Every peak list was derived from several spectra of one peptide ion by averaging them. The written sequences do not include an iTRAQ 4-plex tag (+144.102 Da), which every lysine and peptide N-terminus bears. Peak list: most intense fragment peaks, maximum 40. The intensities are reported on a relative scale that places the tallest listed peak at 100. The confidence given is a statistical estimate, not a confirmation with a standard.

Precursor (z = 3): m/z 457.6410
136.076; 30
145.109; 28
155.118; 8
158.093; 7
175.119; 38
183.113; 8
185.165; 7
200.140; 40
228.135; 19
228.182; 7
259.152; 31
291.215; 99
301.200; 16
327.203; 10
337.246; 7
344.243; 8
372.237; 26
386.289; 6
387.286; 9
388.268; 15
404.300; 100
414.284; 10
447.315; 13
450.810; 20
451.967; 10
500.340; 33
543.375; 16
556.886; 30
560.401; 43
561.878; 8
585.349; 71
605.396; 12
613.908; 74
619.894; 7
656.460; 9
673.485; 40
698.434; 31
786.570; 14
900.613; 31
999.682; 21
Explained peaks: {"y1": 175.119, "y2": 447.315, "y3": 560.401, "y4": 673.485, "y4 2+": 337.246, "y5": 786.570, "y6": 900.613, "y6 2+": 450.810, "y7": 999.682, "y7 2+": 500.340, "y8 2+": 556.886, "b1": 259.152, "b2": 372.237, "b4": 585.349, "b5": 698.434, "y1-NH3": 158.093, "y3-NH3": 543.375, "y4-NH3": 656.460, "a2": 344.243, "parent-NH3 3+": 451.967, "internal NI-CO": 200.140, "internal NI": 228.135, "internal IVN": 327.203, "internal LK": 386.289, "whole tag": 145.109}
Proposed peptides: {"NIVNIILKR": "secure, 99%"}
Modifications: only the fixed ones
Molecular formula: C57[13C]6H115N17[15N]2O14
Matched intensity: 60%

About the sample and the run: The biological source of the sample is Plasmodium falciparum. For these spectra the fragmentation method was HCD.